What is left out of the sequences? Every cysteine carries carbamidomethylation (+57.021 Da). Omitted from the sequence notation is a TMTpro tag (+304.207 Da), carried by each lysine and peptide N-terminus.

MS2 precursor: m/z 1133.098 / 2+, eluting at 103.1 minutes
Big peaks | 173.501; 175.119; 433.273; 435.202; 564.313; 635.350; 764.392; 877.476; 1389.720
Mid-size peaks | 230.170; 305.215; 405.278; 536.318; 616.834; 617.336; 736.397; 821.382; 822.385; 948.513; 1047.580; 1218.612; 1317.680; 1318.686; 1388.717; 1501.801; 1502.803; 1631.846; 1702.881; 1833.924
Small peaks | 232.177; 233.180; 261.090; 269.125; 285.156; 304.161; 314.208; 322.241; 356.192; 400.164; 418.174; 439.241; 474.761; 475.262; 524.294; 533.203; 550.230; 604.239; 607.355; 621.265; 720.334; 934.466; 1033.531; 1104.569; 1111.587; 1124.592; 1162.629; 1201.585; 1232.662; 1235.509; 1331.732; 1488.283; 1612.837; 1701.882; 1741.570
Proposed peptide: QMAEIAVNAVLTVADMER (prob. 99%)
Elemental formula: C90[13C]7H166N24[15N]2O31S2
Calculated monoisotopic mass: 2264.1829 Da
Explained intensity: 75%
Measured neutral mass: 2264.181 Da
Order not shown by the fragments: none
Explained peaks:
b1 433.27
y3 435.20
b4 764.39
b2 564.31
y1 175.12
b3 635.35
b5 877.48
b6 948.51
a1 405.28
y11 1218.61
b3-H2O 617.34
whole tag 305.22
y13 1388.72
y12 iso1 1318.69
b7 1047.58
y12 1317.68
a2 536.32
a4 736.40
y7 iso1 822.39
y14 1501.80
y7 821.38
y10 1104.57
y8 934.47
a3 607.36
y5 621.27
y4-NH3 533.20
b9 1232.66
int AVN 285.16
y11-NH3 1201.59
precursor-NH3 2+ 1124.59
y4 550.23
y2 304.16
y9 1033.53
y6 720.33
int AVNA 356.19
int VLT 314.21
b10 1331.73
y3-NH3 418.17
y5-NH3 604.24
y16 1701.88
int ME 261.09
y15-H2O 1612.84

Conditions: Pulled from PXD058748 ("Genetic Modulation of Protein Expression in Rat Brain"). Sampled organism(s): Rattus norvegicus. Experimental condition: material: whole brain. Proteolytic enzyme: trypsin. Fragmentation by HCD; spectra measured on Orbitrap Fusion.